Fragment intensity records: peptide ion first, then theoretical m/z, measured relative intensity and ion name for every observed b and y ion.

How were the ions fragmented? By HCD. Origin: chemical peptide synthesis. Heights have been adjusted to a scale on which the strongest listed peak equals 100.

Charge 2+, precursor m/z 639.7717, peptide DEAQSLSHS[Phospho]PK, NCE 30
[147.113, 4%] = y1, [244.166, 45%] = y2, [245.077, 100%] = b2, [316.114, 38%] = b3, [411.164, 17%] = y3, [444.173, 16%] = b4, [482.218, 17%] = y8++, [517.737, 78%] = y9++, [531.205, 10%] = b5, [548.223, 11%] = y4,
[582.258, 33%] = y10++, [635.255, 44%] = y5, [731.321, 5%] = b7, [748.339, 26%] = y6, [835.371, 88%] = y7, [868.380, 5%] = b8, [963.430, 6%] = y8, [1034.467, 30%] = y9

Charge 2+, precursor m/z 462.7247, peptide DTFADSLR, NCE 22
[175.119, 3%] = y1, [217.082, 40%] = b2, [288.203, 1%] = y2, [354.687, 52%] = y6++, [364.150, 10%] = b3, [375.235, 13%] = y3, [405.211, 4%] = y7++, [435.187, 5%] = b4, [490.262, 54%] = y4, [550.214, 1%] = b5,
[561.299, 98%] = y5, [708.367, 100%] = y6

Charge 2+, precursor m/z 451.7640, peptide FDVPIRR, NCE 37
[175.119, 79%] = y1, [263.103, 35%] = b2, [271.182, 75%] = y4++, [320.716, 100%] = y5++, [331.220, 3%] = y2, [362.171, 2%] = b3, [378.230, 4%] = y6++, [444.304, 5%] = y3, [541.357, 32%] = y4, [640.425, 4%] = y5,
[728.409, 2%] = b6, [755.452, 4%] = y6

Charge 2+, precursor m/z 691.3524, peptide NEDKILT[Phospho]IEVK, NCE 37
[147.113, 91%] = y1, [244.093, 55%] = b2, [246.181, 100%] = y2, [359.120, 36%] = b3, [375.224, 30%] = y3, [487.215, 17%] = b4, [488.308, 23%] = y4, [600.299, 45%] = b5, [713.383, 20%] = b6, [895.490, 8%] = y7

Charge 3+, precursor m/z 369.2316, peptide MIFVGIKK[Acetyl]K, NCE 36
[147.113, 15%] = y1, [245.132, 12%] = b2, [279.702, 4%] = y4++, [308.213, 13%] = y5++, [317.218, 9%] = y2, [357.747, 4%] = y6++, [445.313, 84%] = y3, [491.269, 5%] = b4, [558.397, 12%] = y4, [615.419, 100%] = y5,
[714.487, 39%] = y6, [789.469, 4%] = b7, [861.556, 5%] = y7

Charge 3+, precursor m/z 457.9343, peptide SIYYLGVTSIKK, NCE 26
[147.113, 5%] = y1, [201.123, 31%] = b2, [275.208, 7%] = y2, [288.689, 5%] = y5++, [364.187, 5%] = b3, [366.734, 5%] = y7++, [388.292, 2%] = y3, [423.276, 22%] = y8++, [475.324, 7%] = y4, [504.808, 25%] = y9++,
[576.372, 29%] = y5, [586.340, 100%] = y10++, [675.440, 7%] = y6, [732.461, 73%] = y7, [845.545, 82%] = y8, [1008.609, 11%] = y9

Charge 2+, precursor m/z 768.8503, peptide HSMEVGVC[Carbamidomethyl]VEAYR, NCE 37
[175.119, 37%] = y1, [225.098, 100%] = b2, [356.139, 14%] = b3, [409.219, 29%] = y3, [485.181, 25%] = b4, [637.330, 13%] = y5, [797.361, 21%] = y6, [896.429, 8%] = y7, [953.451, 71%] = y8, [1052.519, 48%] = y9,
[1181.562, 24%] = y10, [1312.602, 60%] = y11, [1399.634, 76%] = y12

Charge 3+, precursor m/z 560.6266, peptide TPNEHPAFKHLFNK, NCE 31
[147.113, 35%] = y1, [199.108, 38%] = b2, [261.156, 46%] = y2, [290.130, 2%] = b5++, [313.151, 8%] = b3, [329.687, 54%] = y5++, [338.656, 4%] = b6++, [374.175, 8%] = b7++, [393.735, 6%] = y6++, [408.224, 40%] = y3,
[442.193, 15%] = b4, [467.269, 8%] = y7++, [502.787, 6%] = y8++, [511.756, 4%] = b9++, [551.314, 100%] = y9++, [579.252, 38%] = b5, [619.843, 44%] = y10++, [636.828, 6%] = b11++, [658.367, 50%] = y5, [684.365, 21%] = y11++,
[710.362, 10%] = b12++, [741.386, 96%] = y12++, [767.383, 10%] = b13++, [786.462, 15%] = y6, [789.912, 58%] = y13++, [894.410, 6%] = b8, [933.531, 19%] = y7, [1004.568, 8%] = y8, [1022.505, 6%] = b9, [1101.620, 46%] = y9

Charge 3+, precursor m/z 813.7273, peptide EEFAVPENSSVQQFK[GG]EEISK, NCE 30
[147.113, 2%] = y1, [234.145, 12%] = y2, [259.092, 17%] = b2, [347.229, 5%] = y3, [406.161, 13%] = b3, [476.271, 5%] = y4, [477.198, 16%] = b4, [576.266, 5%] = b5, [605.314, 6%] = y5, [625.822, 1%] = y9++,
[762.389, 2%] = y12++, [819.410, 6%] = y13++, [847.452, 8%] = y6, [883.931, 2%] = y14++, [932.458, 100%] = y15++, [981.992, 11%] = y16++, [994.520, 8%] = y7, [1122.579, 5%] = y8, [1250.638, 7%] = y9, [1349.706, 3%] = y10,
[1436.738, 2%] = y11, [1523.770, 2%] = y12

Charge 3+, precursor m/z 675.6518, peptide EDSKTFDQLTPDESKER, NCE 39
[175.119, 54%] = y1, [245.077, 8%] = b2, [304.162, 6%] = y2, [332.109, 2%] = b3, [382.183, 4%] = y6++, [430.709, 20%] = y7++, [432.257, 5%] = y3, [460.204, 3%] = b4, [519.289, 27%] = y4, [561.251, 5%] = b5,
[648.331, 47%] = y5, [708.320, 5%] = b6, [763.358, 37%] = y6, [823.347, 8%] = b7, [860.411, 100%] = y7, [951.405, 8%] = b8, [961.458, 16%] = y8, [1074.543, 4%] = y9